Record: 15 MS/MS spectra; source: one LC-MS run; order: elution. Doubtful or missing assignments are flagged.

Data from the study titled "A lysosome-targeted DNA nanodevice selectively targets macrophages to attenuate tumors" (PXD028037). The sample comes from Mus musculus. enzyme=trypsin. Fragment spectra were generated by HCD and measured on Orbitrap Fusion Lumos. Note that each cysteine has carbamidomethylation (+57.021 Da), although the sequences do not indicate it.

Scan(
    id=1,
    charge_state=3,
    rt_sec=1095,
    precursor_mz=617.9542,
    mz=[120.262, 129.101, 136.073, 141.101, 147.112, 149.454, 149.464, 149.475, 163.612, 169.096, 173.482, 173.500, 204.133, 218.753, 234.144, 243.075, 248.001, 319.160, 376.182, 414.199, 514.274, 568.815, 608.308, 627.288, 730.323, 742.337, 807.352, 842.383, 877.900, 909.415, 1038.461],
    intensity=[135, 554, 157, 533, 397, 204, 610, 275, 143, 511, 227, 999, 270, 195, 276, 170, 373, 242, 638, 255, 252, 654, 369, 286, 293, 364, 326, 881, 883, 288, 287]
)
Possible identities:
  PAAETESKEESTEASASK (highly likely)
Modified residues: none
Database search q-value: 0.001
Residues whose order the peaks leave open: A3-E4, T5-E6, S7-K8, E10-A16
Peak identities: 129.10 (y(1)-H2O) | 141.10 (a(2)) | 147.11 (y(1)) | 169.10 (b(2)) | 234.14 (y(2)) | 627.29 (y(12)^2+) | 742.34 (y(14)^2+) | 842.38 (y(16)^2+) | 877.90 (y(17)^2+) | 909.42 (y(9)) | 1038.46 (y(10))

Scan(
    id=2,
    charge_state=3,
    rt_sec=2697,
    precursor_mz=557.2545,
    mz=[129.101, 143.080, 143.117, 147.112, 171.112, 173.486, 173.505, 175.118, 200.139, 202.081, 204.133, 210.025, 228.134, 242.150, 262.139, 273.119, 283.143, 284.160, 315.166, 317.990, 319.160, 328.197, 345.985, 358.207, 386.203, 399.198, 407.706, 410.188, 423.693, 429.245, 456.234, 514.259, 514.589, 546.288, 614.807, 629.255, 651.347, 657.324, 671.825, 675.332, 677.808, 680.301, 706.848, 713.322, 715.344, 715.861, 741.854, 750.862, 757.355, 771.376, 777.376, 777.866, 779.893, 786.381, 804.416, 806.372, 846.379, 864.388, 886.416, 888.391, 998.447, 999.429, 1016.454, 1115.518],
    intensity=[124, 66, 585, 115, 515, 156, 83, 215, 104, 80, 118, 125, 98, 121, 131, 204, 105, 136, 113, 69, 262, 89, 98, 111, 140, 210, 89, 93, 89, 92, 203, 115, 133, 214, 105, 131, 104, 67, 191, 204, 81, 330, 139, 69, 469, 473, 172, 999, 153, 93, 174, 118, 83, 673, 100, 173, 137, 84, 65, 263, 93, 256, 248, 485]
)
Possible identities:
  AIHDENPSMEGGIN(deam)GK (highly likely)
Modified residues: deamidation on N14
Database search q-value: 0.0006
Residues whose order the peaks leave open: A1-N6, P7-S8, G11-I13
Peak identities: 129.10 (y(1)-H2O) | 147.11 (y(1)) | 204.13 (y(2)) | 319.16 (y(3)) | 423.69 (b(8)-H2O^2+) | 546.29 (y(6)) | 657.32 (y(7)-H2O) | 675.33 (y(7)) | 680.30 (b(6)) | 806.37 (y(8)) | 846.38 (b(8)-H2O) | 864.39 (b(8))

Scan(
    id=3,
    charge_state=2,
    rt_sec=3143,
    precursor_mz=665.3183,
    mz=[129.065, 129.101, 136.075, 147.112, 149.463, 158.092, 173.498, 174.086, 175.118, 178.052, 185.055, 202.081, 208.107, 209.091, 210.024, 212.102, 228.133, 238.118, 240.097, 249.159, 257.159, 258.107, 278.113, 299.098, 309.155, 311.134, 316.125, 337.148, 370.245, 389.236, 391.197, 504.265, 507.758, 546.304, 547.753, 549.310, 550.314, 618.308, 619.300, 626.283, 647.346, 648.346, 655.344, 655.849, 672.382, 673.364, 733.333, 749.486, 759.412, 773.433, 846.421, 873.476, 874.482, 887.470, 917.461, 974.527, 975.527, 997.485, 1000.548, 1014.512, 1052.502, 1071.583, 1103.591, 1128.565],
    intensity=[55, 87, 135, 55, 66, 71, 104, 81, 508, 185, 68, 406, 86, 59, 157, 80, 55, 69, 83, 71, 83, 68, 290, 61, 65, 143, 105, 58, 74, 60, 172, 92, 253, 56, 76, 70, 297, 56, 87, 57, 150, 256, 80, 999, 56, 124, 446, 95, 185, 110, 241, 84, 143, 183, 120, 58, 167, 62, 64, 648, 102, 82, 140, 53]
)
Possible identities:
  NSNPALNDN(deam)LEK (more likely than not)
  NSNPALN(deam)DNLEK (less likely)
The peaks do not settle the modification site.
Peak identities for the first candidate: 129.10 (y(1)-H2O) | 147.11 (y(1)) | 174.09 (a(2)) | 185.06 (b(2)-NH3) | 202.08 (b(2)) | 299.10 (b(3)-NH3) | 316.13 (b(3)) | 389.24 (y(3)) | 504.27 (y(4)) | 507.76 (y(9)^2+) | 619.30 (y(5)) | 733.33 (y(6)) | 846.42 (y(7)) | 917.46 (y(8)) | 997.49 (y(9)-NH3) | 1014.51 (y(9)) | 1128.57 (y(10))

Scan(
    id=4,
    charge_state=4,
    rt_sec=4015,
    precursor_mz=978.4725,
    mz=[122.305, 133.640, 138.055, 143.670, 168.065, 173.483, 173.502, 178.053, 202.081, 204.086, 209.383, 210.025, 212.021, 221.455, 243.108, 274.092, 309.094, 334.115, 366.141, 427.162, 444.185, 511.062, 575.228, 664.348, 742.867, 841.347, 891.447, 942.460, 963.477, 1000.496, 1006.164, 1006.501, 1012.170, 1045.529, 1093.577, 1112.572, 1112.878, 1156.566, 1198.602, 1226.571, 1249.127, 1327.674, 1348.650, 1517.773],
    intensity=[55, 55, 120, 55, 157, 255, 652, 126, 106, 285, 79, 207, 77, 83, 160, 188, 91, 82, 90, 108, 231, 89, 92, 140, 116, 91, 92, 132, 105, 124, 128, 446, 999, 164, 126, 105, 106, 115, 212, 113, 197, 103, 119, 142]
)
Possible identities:
  NSNQMTTVPNQAQTGGNSHQLSVSTPHSAAGPSPHTLR as its M+1 isotope (about even)
Peak identities: 202.08 (b(2)) | 427.16 (b(4)-NH3) | 444.19 (b(4)) | 575.23 (b(5)) | 664.35 (y(13)^2+) | 963.48 (y(19)-NH3^2+) | 1012.17 (y(30)^3+) | 1093.58 (y(11)) | 1112.57 (y(33)^3+) | 1327.67 (y(13)) | 1517.77 (y(30)^2+)

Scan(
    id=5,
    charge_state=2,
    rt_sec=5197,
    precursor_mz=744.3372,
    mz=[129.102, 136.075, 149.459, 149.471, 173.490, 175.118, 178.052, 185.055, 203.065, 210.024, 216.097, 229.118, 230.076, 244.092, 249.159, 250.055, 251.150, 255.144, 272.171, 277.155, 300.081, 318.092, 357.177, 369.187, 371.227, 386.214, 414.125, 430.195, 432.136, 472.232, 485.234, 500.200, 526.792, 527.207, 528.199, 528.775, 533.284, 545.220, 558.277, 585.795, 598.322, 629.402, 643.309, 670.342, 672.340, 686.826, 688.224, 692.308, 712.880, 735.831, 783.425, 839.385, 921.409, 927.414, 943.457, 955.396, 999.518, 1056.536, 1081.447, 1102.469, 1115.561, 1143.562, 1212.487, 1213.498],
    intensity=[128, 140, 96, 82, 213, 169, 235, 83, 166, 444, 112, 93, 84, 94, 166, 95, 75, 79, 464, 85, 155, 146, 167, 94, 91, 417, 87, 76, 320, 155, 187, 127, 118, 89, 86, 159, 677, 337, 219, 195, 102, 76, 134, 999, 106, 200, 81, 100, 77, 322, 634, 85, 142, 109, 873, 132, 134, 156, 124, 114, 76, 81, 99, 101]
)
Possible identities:
  DSN(deam)NLCLHFNPR (almost certain)
Modified residues: deamidation on N3
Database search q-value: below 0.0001
Residues whose order the peaks leave open: none
Peak identities: 175.12 (y(1)) | 185.06 (b(2)-H2O) | 203.07 (b(2)) | 230.08 (int N(deam)N) | 251.15 (int LH) | 255.14 (y(2)-NH3) | 272.17 (y(2)) | 300.08 (b(3)-H2O) | 318.09 (b(3)) | 369.19 (y(3)-NH3) | 386.21 (y(3)) | 414.13 (b(4)-H2O) | 430.20 (int SN(deam)NL) | 432.14 (b(4)) | 472.23 (y(7)^2+) | 527.21 (b(5)-H2O) | 528.20 (b(5)-NH3) | 528.78 (y(8)^2+) | 533.28 (y(4)) | 545.22 (b(5)) | 585.80 (y(9)^2+) | 643.31 (y(10)^2+) | 670.34 (y(5)) | 686.83 (y(11)^2+) | 688.22 (b(6)-NH3) | 735.83 (p-NH3^2+) | 783.43 (y(6)) | 943.46 (y(7)) | 955.40 (b(8)) | 1056.54 (y(8)) | 1102.47 (b(9))

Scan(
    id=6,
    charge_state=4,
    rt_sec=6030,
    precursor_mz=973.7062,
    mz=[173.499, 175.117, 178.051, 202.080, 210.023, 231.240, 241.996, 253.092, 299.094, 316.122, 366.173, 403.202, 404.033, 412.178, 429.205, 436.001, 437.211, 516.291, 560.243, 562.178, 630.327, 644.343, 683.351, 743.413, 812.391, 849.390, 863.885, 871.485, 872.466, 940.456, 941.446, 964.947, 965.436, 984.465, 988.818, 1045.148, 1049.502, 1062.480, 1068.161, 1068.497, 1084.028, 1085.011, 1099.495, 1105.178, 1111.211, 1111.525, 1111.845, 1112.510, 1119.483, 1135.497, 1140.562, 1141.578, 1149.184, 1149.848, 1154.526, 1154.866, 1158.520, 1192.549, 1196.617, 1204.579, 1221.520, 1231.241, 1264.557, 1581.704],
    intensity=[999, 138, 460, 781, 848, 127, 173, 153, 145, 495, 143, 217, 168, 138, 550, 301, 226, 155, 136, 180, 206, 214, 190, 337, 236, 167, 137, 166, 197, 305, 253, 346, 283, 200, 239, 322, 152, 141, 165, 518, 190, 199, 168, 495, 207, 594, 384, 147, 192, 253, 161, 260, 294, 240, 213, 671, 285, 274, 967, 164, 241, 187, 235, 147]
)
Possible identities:
  NSNLMQANQTENHQLAESPGHLDSCELQVQLNNR as its M+2 isotope (highly likely)
Modified residues: only the fixed ones
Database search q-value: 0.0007
Residues whose order the peaks leave open: N1-S2, A7-H13, A16-S18, P19-L27
Peak identities: 175.12 (y(1)) | 202.08 (b(2)) | 299.09 (b(3)-NH3) | 316.12 (b(3)) | 366.17 (int HLD) | 403.20 (y(3)) | 412.18 (b(4)-NH3) | 429.21 (b(4)) | 516.29 (y(4)) | 560.24 (b(5)) | 644.34 (y(5)) | 743.41 (y(6)) | 871.49 (y(7)) | 940.46 (y(16)^2+) | 1068.16 (y(28)^3+) | 1068.50 (y(28)^3+ isotope) | 1084.03 (y(19)^2+) | 1140.56 (y(20)^2+) | 1154.53 (y(30)^3+) | 1154.87 (y(30)^3+ isotope) | 1204.58 (y(21)^2+)

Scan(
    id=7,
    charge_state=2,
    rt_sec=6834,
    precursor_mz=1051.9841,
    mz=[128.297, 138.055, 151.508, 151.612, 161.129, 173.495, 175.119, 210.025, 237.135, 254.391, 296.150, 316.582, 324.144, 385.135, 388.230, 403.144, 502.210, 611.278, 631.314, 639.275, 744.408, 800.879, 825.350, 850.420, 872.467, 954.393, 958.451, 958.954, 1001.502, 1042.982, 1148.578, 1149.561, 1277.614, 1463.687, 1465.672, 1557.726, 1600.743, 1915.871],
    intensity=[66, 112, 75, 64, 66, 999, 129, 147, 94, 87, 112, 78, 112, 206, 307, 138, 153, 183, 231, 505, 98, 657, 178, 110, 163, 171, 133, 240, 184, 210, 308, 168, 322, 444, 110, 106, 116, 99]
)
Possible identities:
  ADSEVHWEFEQIQDNVR as its M+1 isotope (almost certain)
Modified residues: none
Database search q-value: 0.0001
Residues whose order the peaks leave open: A1-D2, S3-E4, Q13-D14, N15-V16
Peak identities: 175.12 (y(1)) | 237.14 (int VH) | 296.15 (int HW-CO) | 324.14 (int HW) | 385.14 (b(4)-H2O) | 388.23 (y(3)) | 403.14 (b(4)) | 502.21 (b(5)) | 611.28 (a(6)) | 631.31 (y(5)) | 639.28 (b(6)) | 744.41 (y(6)) | 800.88 (y(12)^2+) | 825.35 (b(7)) | 850.42 (y(13)^2+) | 872.47 (y(7)) | 954.39 (b(8)) | 958.45 (y(15)^2+) | 958.95 (y(15)^2+ isotope) | 1001.50 (y(8)) | 1042.98 (p-NH3^2+) | 1148.58 (y(9)) | 1277.61 (y(10)) | 1463.69 (y(11)) | 1600.74 (y(12)) | 1915.87 (y(15))

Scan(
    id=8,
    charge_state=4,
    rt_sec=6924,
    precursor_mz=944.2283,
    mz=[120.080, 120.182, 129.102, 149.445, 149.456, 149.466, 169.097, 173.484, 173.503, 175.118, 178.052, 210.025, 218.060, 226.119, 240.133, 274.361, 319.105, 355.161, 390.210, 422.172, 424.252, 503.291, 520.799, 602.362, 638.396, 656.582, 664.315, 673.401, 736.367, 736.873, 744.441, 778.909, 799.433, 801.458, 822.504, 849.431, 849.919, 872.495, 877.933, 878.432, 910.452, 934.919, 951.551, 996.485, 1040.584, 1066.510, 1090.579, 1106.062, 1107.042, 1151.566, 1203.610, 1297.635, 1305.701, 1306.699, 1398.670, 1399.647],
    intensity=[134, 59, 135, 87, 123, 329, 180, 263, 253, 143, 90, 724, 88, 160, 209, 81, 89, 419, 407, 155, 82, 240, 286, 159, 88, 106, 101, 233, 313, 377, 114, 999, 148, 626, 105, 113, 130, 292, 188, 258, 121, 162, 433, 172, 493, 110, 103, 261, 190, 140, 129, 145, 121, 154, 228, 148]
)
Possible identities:
  ALEKPVLAEPQEPAASVDTAGPEPSCSPAAGAAVLSQR as its M+2 isotope (highly likely)
Modified residues: only the fixed ones
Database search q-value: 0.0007
Residues whose order the peaks leave open: A1-V6, L7-A8, P10-E12, P13-A20, P22-E23, P24-S27, P28-A29, S36-Q37
Peak identities: 175.12 (y(1)) | 226.12 (int AGP) | 240.13 (int PAA) | 355.16 (int EPQ) | 390.21 (y(3)) | 424.25 (b(4)-H2O) | 503.29 (y(4)) | 520.80 (y(11)^2+) | 602.36 (y(5)) | 638.40 (b(6)) | 673.40 (y(6)) | 736.37 (y(15)^2+) | 736.87 (y(15)^2+ isotope) | 744.44 (y(7)) | 801.46 (y(8)) | 822.50 (b(8)) | 849.43 (y(17)^2+) | 872.50 (y(9)) | 877.93 (y(18)^2+) | 878.43 (y(18)^2+ isotope) | 951.55 (b(9)) | 1040.58 (y(11)) | 1305.70 (b(12)) | 1306.70 (b(12) isotope)

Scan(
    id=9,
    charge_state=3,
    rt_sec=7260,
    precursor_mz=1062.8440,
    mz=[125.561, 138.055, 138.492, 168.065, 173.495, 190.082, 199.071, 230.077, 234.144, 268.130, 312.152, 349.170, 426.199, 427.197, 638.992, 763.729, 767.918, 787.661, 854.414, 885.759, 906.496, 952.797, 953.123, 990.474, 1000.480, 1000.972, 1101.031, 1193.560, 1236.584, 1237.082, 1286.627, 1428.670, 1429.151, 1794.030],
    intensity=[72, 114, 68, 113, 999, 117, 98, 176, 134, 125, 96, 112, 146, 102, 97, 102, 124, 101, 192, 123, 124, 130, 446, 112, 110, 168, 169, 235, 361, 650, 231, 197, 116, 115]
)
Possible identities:
  ESLPSTVSANSLYEPEGERQESSVFLDSK as its M+1 isotope (about even)
Peak identities: 199.07 (b(2)-H2O) | 234.14 (y(2)) | 312.15 (b(3)-H2O) | 349.17 (y(3)) | 854.41 (y(15)^2+) | 1000.48 (y(17)^2+) | 1236.58 (y(22)^2+) | 1237.08 (y(22)^2+ isotope) | 1428.67 (y(26)^2+)

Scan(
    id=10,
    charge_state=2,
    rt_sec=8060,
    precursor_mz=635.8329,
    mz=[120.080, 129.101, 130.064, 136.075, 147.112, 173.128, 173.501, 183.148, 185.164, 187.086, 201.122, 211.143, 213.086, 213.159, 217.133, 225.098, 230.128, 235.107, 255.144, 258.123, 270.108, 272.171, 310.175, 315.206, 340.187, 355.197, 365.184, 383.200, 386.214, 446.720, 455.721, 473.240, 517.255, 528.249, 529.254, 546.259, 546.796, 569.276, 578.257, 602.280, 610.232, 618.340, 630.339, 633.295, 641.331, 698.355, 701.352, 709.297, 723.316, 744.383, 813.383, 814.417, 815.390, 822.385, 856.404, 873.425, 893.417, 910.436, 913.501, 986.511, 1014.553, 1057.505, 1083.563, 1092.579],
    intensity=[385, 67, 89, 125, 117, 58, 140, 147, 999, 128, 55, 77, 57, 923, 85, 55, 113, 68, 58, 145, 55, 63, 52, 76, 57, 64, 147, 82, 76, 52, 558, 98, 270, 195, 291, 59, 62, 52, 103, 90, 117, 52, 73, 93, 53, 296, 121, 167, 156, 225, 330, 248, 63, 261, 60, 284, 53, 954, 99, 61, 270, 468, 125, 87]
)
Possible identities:
  IVFPDGLYSMK as its M+1 isotope (almost certain)
Modified residues: none
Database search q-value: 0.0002
Residues whose order the peaks leave open: I1-V2, S9-M10
Peak identities: 120.08 (immonium F) | 129.10 (y(1)-H2O) | 136.08 (immonium Y) | 147.11 (y(1)) | 185.16 (a(2)) | 213.09 (int PD) | 213.16 (b(2)) | 270.11 (int PDG) | 365.18 (y(3)) | 446.72 (y(8)-H2O^2+) | 455.72 (y(8)^2+) | 528.25 (y(4)) | 529.25 (y(9)^2+) | 546.26 (int PDGLY) | 641.33 (y(5)) | 698.36 (y(6)) | 813.38 (y(7)) | 893.42 (y(8)-NH3) | 910.44 (y(8)) | 1057.51 (y(9))

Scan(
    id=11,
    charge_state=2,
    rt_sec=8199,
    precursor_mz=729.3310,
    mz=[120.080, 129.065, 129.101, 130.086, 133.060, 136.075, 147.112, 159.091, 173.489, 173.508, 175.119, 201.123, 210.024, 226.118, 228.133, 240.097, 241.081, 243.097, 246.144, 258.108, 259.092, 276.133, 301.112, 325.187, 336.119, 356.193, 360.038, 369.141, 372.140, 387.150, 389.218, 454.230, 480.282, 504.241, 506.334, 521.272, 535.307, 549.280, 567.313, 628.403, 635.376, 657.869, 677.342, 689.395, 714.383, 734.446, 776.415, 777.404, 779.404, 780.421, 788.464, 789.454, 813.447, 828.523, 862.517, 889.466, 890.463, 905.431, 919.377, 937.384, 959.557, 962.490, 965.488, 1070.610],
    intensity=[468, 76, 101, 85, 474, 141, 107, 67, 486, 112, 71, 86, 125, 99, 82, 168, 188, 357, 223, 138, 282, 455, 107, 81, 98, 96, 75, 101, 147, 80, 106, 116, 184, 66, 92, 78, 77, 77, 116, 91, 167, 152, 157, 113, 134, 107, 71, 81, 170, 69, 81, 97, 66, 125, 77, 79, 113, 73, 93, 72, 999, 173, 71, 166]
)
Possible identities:
  GDQSTDYGIFQIN (more likely than not)
Peak identities: 120.08 (immonium F) | 133.06 (y(1)) | 136.08 (immonium Y) | 228.13 (y(2)-H2O) | 246.14 (y(2)) | 301.11 (b(3)) | 356.19 (y(3)-H2O) | 504.24 (y(4)-NH3) | 521.27 (y(4)) | 919.38 (b(9)-H2O) | 937.38 (b(9))

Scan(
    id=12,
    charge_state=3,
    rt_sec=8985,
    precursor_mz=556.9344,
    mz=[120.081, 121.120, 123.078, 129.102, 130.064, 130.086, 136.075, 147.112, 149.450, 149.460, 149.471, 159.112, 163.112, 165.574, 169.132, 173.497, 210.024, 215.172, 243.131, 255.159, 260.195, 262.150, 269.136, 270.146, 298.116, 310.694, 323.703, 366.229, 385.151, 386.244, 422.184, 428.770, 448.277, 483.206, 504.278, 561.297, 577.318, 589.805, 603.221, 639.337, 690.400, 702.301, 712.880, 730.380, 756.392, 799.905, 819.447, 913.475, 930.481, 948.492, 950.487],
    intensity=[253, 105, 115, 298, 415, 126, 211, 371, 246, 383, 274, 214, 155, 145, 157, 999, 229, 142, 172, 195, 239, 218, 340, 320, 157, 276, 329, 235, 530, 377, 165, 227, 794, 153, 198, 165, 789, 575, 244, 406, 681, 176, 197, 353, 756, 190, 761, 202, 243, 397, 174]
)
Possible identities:
  EWSMSVEELESTIK as its M+1 isotope (almost certain)
Modified residues: none
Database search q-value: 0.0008
Residues whose order the peaks leave open: E1-V6, S11-T12
Peak identities: 129.10 (y(1)-H2O) | 130.09 (y(1)-NH3) | 147.11 (y(1)) | 260.20 (y(2)) | 298.12 (b(2)-H2O) | 385.15 (b(3)-H2O) | 448.28 (y(4)) | 577.32 (y(5)) | 603.22 (b(5)-H2O) | 690.40 (y(6)) | 702.30 (b(6)-H2O) | 819.45 (y(7)) | 930.48 (y(8)-H2O) | 948.49 (y(8))

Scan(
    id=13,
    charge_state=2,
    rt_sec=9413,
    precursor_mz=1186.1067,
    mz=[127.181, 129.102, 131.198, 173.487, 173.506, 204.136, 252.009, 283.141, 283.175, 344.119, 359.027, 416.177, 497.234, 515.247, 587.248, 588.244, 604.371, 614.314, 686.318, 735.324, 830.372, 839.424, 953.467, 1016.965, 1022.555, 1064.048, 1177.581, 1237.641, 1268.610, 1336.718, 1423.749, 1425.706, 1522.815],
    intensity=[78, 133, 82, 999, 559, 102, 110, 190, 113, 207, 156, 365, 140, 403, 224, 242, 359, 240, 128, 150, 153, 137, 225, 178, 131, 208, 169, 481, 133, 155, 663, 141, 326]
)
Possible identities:
  MLGGNDFLVSVTNSMTVSELKK as its M+1 isotope (highly likely)
Modified residues: none
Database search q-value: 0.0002
Residues whose order the peaks leave open: M1-D6, T12-N13, S14-V17, S18-K22
Peak identities: 129.10 (y(1)-H2O) | 344.12 (int GGND) | 588.24 (b(6)) | 604.37 (y(5)) | 735.32 (b(7)) | 1022.56 (y(9)) | 1237.64 (y(11)) | 1336.72 (y(12)) | 1423.75 (y(13)) | 1522.82 (y(14))

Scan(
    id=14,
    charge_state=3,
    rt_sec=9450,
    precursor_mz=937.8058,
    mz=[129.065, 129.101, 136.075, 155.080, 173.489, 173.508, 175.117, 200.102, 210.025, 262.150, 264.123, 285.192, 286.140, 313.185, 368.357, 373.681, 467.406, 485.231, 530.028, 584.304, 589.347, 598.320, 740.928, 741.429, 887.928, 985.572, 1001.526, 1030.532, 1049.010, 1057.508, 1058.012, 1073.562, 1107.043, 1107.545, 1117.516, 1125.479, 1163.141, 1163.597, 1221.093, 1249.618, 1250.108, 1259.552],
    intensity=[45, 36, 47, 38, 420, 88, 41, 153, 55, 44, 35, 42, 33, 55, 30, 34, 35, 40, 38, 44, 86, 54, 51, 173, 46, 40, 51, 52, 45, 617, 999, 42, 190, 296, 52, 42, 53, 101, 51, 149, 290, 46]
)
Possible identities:
  GAALGDLVPSRPPSFSPCPAEDLFPGR as its M+1 isotope (highly likely)
Modified residues: only the fixed ones
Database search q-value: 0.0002
Residues whose order the peaks leave open: G1-A2, P9-D22, L23-G26
Peak identities: 129.07 (b(2)) | 175.12 (y(1)) | 200.10 (b(3)) | 285.19 (a(4)) | 286.14 (int LGD) | 313.19 (b(4)) | 485.23 (b(6)) | 589.35 (y(5)) | 598.32 (b(7)) | 1049.01 (y(19)-NH3^2+) | 1057.51 (y(19)^2+) | 1058.01 (y(19)^2+ isotope) | 1107.04 (y(20)^2+) | 1107.55 (y(20)^2+ isotope) | 1163.60 (y(21)^2+) | 1221.09 (y(22)^2+) | 1249.62 (y(23)^2+)

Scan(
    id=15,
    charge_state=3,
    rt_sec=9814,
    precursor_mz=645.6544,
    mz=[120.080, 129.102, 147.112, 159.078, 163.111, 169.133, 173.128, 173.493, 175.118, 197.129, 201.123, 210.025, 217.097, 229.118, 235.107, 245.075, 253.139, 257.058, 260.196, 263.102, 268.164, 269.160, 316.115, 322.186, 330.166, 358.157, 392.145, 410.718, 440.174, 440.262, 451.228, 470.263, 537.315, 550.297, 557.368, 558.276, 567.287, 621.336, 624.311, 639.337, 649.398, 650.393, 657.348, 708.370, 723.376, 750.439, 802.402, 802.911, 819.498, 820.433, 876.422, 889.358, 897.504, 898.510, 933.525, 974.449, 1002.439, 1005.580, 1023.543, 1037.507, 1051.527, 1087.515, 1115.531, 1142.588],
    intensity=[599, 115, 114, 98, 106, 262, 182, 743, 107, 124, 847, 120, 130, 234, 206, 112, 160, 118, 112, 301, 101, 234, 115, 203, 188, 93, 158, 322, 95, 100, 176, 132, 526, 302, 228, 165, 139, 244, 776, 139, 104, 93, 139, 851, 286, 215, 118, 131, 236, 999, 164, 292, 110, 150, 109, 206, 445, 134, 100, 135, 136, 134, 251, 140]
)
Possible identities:
  LAM(ox)QEFMILPVGASSFR plus a sodium ion in place of a proton (+21.982 Da), site not determined (more likely than not)
  LAMQEFM(ox)ILPVGASSFR and a sodium ion in place of a proton (+21.982 Da), position not fixed by the fragments (less likely)
The peaks do not settle the modification site.
Peak identities for the first candidate: 120.08 (immonium F) | 175.12 (y(1)) | 268.16 (b(3)-CH4SO) | 322.19 (y(2)) | 410.72 (y(8)^2+) | 567.29 (y(5)) | 624.31 (y(6)) | 723.38 (y(7)) | 802.40 (y(14)^2+) | 802.91 (y(14)^2+ isotope) | 820.43 (y(8)) | 889.36 (b(7)) | 933.53 (y(9)) | 974.45 (a(8)) | 1002.44 (b(8)) | 1051.53 (b(9)-CH4SO) | 1115.53 (b(9))